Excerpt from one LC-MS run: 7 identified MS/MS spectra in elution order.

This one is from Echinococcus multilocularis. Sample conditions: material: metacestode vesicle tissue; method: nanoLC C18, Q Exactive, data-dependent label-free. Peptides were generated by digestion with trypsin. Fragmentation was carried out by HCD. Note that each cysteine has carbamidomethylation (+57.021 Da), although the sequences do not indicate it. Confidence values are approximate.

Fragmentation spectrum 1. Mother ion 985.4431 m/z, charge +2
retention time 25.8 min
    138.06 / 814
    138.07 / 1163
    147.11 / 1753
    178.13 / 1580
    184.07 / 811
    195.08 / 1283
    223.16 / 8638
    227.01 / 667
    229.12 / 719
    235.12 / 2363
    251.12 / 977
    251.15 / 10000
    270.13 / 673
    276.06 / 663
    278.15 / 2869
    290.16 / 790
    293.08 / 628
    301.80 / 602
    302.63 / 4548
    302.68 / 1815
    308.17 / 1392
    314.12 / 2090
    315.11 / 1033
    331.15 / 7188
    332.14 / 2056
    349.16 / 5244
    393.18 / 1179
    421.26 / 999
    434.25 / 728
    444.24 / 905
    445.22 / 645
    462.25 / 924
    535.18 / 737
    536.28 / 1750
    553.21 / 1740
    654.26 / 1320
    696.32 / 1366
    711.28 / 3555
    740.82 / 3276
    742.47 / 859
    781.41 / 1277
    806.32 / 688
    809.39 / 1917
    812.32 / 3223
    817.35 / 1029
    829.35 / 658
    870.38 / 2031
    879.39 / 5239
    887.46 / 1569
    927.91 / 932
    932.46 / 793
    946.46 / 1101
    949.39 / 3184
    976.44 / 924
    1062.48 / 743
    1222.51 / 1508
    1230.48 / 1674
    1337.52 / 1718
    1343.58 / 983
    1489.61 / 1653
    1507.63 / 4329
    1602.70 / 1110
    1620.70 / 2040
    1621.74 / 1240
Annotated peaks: 147.11 y1, 278.15 y2, 393.18 y3, 553.21 y4, 654.26 y5, 711.28 y6, 812.32 y7, 949.39 y8, 1062.48 y9, 1222.51 y10, 1337.52 y11, 1507.63 y13, 1620.70 y14, 879.39 y15++, 927.91 y16++, 349.16 b3, 462.25 b4, 1489.61 y13-H2O, 1602.70 y14-H2O, 870.38 y15-H2O++, 195.08 b2-NH3, 331.15 b3-H2O, 332.14 b3-NH3, 444.24 b4-H2O, 445.22 b4-NH3, 434.25 a4, 976.44 parent-NH3++, 223.16 int(HL-CO), 235.12 int(PH), 251.15 int(HL), 276.06 int(DC), 308.17 int(HLG), 421.26 int(HLGI)
Suggested sequence: NPHLGIDCLHTGTCDMK via the M+1 peak
Est. probability: 99%
Runners-up: none found
Modifications: only the fixed ones
Chemical formula: C80H129N25O27S3
Calculated monoisotopic mass: 1967.8652 Da
Order not shown by the fragments: G5-I6

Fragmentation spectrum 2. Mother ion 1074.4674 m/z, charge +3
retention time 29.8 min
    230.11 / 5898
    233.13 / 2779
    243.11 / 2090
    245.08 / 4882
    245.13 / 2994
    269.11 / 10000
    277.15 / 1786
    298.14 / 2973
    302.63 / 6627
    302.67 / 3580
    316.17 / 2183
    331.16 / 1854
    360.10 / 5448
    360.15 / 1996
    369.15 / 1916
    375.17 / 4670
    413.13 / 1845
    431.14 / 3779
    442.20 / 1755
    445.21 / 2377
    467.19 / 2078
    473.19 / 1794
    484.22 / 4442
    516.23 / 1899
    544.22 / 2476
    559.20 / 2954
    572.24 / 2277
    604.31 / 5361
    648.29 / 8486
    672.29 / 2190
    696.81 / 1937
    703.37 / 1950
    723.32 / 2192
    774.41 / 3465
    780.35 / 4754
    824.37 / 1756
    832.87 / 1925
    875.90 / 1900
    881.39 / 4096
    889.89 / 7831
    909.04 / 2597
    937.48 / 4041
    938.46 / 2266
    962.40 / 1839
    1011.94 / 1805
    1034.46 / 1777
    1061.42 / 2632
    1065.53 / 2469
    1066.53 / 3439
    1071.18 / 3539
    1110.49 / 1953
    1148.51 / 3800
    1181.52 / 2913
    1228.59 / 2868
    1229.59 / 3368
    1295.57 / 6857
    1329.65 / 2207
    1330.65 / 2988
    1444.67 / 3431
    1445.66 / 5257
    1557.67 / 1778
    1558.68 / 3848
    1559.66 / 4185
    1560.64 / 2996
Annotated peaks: 269.11 y2, 245.13 b2, 316.17 b3, 445.21 b4, 1110.49 b11, 1181.52 b12, 1295.57 b13, 648.29 b13++, 696.81 b14++, 832.87 b17++, 889.89 b18++, 1445.66 b15-H2O, 723.32 b15-H2O++, 824.37 b17-NH3++, 881.39 b18-NH3++, 230.11 int(AAS), 243.11 int(GNA), 298.14 int(PAE), 375.17 int(NPY), 431.14 int(ADED), 473.19 int(DEDL), 484.22 int(PASNN)
Suggested sequence: FPAEQGNAASHANPASNNPYNQGAADEDLYS via the M+1 peak
Est. probability: 85%
Runners-up: none found
Modifications: none
Chemical formula: C136H194N40O52
Calculated monoisotopic mass: 3219.3766 Da
Order not shown by the fragments: F1-P2, Q5-H11, A15-N17, P19-L29, Y30-S31

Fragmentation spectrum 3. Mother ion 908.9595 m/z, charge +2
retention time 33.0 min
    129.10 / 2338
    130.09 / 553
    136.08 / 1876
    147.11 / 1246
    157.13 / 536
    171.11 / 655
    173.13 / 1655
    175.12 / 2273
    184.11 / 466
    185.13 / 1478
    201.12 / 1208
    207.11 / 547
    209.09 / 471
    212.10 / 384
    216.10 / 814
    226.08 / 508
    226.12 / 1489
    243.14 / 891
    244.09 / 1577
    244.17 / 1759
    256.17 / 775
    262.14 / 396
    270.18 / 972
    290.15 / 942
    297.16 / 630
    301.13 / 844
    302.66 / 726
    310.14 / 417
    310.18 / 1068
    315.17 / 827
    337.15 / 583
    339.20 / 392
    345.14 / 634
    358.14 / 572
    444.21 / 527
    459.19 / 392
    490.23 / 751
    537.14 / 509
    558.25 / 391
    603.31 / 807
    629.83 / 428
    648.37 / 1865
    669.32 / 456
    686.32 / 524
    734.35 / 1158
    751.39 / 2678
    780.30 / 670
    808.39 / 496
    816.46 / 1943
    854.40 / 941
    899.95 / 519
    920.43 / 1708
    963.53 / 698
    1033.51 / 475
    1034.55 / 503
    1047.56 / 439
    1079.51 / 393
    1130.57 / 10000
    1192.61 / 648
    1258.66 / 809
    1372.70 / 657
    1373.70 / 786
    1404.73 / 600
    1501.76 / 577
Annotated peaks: 175.12 y1, 290.15 y2, 490.23 y4, 603.31 y5, 734.35 y6, 920.43 y7, 1033.51 y8, 1130.57 y9, 1258.66 y10, 629.83 y10++, 1372.70 y11, 1501.76 y12, 808.39 y13++, 201.12 b2, 315.17 b3, 444.21 b4, 558.25 b5, 297.16 b3-H2O, 669.32 b6-NH3, 173.13 a2, 899.95 parent-NH3++, 157.13 int(LA-CO), 185.13 int(LA), 216.10 int(TN), 226.08 int(NE-H2O), 243.14 int(NK), 244.09 int(NE), 345.14 int(TNE), 358.14 int(NEN), 459.19 int(TNEN), 1373.70 y11 13C
Suggested sequence: VTNENKPIWMLAEDR via the M+1 peak
Est. probability: 99%
Runners-up: none found
Modifications: none
Chemical formula: C79H126N22O25S
Calculated monoisotopic mass: 1814.8985 Da
Order not shown by the fragments: V1-T2, A12-E13

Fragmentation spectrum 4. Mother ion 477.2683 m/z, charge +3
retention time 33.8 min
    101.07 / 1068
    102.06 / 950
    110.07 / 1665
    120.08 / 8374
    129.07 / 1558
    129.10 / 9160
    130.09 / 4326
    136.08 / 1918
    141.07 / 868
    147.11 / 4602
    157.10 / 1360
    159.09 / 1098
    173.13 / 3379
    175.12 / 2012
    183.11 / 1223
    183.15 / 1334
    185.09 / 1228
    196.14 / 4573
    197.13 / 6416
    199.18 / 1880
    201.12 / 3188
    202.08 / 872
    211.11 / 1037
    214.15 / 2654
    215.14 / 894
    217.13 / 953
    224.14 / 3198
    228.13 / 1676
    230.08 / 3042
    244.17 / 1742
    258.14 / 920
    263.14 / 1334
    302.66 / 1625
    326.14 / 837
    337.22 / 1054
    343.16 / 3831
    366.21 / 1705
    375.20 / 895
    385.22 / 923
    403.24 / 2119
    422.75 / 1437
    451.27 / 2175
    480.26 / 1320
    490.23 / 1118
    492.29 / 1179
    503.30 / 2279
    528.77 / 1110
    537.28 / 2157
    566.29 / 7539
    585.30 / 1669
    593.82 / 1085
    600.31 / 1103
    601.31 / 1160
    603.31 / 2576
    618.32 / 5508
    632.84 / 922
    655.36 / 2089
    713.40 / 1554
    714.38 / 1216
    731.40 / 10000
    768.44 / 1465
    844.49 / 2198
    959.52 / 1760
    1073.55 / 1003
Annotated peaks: 147.11 y1, 503.30 y4, 618.32 y5, 731.40 y6, 366.21 y6++, 844.49 y7, 422.75 y7++, 959.52 y8, 480.26 y8++, 1073.55 y9, 537.28 y9++, 593.82 y10++, 129.10 y1-H2O, 130.09 y1-NH3, 258.14 y2-H2O, 600.31 y5-H2O, 713.40 y6-H2O, 714.38 y6-NH3, 528.77 y9-NH3++, 224.14 b2-H2O, 337.22 b3-H2O, 451.27 b4-H2O, 566.29 b5-H2O, 632.84 b11-NH3++, 101.07 a1, 214.15 a2, 202.08 int(ND-CO), 228.13 int(LN), 230.08 int(ND), 343.16 int(LND), 102.06 imm. E
Suggested sequence: QLLNDIIDRAEK via the M+2 peak
Est. probability: 99%
Runners-up: none found
Modifications: none
Chemical formula: C61H106N18O21
Calculated monoisotopic mass: 1426.7780 Da
Order not shown by the fragments: Q1-L2, R9-E11

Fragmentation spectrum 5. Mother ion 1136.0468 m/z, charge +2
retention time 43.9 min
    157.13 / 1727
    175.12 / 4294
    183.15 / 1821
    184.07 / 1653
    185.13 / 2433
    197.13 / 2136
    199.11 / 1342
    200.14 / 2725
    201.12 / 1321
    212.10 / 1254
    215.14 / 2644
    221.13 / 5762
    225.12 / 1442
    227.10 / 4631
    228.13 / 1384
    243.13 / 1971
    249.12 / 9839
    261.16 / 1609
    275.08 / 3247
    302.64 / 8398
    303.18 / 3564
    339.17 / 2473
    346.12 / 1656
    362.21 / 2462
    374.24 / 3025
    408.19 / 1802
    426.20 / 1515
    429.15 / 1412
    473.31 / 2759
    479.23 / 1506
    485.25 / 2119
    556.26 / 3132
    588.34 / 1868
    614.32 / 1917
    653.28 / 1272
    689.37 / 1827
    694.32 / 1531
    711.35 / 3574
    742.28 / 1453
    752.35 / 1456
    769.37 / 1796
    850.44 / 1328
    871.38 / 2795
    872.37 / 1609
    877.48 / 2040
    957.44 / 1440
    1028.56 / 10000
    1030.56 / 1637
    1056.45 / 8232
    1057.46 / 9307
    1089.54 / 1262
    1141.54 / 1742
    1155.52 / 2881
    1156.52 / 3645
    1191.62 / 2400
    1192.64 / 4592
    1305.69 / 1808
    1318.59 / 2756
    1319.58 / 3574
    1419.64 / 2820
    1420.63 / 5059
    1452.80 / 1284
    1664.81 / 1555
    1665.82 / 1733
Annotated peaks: 175.12 y1, 485.25 y3, 711.35 y5, 871.38 y6, 1056.45 y8, 1155.52 y9, 1318.59 y10, 1419.64 y11, 249.12 b2, 362.21 b3, 850.44 b7, 694.32 y5-NH3, 221.13 a2, 346.12 int(GQC), 1057.46 y8 13C, 1156.52 y9 13C
Suggested sequence: TFIFNNLTYVGQCPEFYR via the M+2 peak
Est. probability: 98%
Runners-up: none found
Modifications: only the fixed ones
Chemical formula: C106H149N25O29S
Calculated monoisotopic mass: 2268.0674 Da
Order not shown by the fragments: T1-F2, F4-L7, G11-Q12, P14-E15, F16-Y17

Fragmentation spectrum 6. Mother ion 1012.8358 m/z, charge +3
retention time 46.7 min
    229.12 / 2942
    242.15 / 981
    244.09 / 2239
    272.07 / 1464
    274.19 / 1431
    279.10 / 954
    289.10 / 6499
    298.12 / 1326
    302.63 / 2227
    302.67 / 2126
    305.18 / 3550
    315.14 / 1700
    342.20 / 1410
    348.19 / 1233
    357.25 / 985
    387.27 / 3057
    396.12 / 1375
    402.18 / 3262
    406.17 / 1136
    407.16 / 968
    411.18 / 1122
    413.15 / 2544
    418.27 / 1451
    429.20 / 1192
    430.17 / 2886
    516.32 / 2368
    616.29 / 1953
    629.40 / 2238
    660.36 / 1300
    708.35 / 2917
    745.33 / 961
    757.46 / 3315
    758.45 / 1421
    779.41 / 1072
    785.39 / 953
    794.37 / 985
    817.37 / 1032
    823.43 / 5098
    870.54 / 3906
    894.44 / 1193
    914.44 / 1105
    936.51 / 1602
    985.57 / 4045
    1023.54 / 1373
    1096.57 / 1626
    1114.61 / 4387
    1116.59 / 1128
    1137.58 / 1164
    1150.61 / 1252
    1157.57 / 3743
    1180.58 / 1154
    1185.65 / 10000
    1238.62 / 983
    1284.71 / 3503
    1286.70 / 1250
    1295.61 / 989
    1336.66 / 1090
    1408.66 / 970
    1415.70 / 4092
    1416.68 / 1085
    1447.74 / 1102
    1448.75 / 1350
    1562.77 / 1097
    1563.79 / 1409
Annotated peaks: 274.19 y2, 387.27 y3, 516.32 y4, 629.40 y5, 757.46 y6, 870.54 y7, 985.57 y8, 1114.61 y9, 1185.65 y10, 1284.71 y11, 229.12 b2, 342.20 b3, 785.39 b7, 914.44 b8, 1157.57 b11, 794.37 b14++, 1238.62 y21-NH3++, 429.20 int(DIAE)
Suggested sequence: IDIAEKDESGVWQ(deam)DYVAEDIQLELVR via the M+2 peak
Est. probability: 85%
Runners-up: none found
Modifications: deamidation on Q13
Chemical formula: C134H208N32O48
Calculated monoisotopic mass: 3033.4819 Da
Order not shown by the fragments: I1-D2, A4-D7, S9-V11, W12-D14, V25-R26

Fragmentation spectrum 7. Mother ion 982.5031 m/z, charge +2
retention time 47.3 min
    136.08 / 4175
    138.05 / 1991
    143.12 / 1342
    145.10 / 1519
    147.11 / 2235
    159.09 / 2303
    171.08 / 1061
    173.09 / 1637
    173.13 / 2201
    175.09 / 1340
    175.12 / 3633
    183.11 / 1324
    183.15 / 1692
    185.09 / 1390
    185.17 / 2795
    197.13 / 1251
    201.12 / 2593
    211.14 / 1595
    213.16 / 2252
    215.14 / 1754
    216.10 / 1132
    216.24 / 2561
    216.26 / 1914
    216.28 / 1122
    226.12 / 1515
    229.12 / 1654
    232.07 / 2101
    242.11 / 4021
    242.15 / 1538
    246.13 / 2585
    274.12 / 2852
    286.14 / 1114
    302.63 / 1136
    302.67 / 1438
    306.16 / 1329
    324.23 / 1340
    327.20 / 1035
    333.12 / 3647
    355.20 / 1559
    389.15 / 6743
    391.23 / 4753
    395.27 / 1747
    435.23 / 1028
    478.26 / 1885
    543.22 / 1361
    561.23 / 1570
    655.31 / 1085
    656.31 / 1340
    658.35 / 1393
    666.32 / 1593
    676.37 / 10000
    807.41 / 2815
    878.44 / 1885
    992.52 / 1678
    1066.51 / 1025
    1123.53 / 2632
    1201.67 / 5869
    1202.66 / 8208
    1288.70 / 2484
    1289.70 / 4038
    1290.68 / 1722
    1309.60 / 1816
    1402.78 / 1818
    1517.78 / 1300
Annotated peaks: 147.11 y1, 391.23 y3, 478.26 y4, 676.37 y6, 807.41 y7, 878.44 y8, 1201.67 y11, 1288.70 y12, 173.09 b2, 333.12 b3, 561.23 b5, 658.35 y6-H2O, 543.22 b5-H2O, 656.31 b6-H2O, 145.10 a2, 286.14 int(PTS), 324.23 int(PLL), 389.15 int(CLD), 395.27 int(PLLA), 1202.66 y11 13C, 1289.70 y12 13C
Suggested sequence: TACLDLSPLLAMPTSPFK via the M+2 peak
Est. probability: 90%
Runners-up: none found
Modifications: only the fixed ones
Chemical formula: C88H144N20O26S2
Calculated monoisotopic mass: 1961.0002 Da
Order not shown by the fragments: T1-A2, L4-D5, P8-L10, P13-T14, P16-F17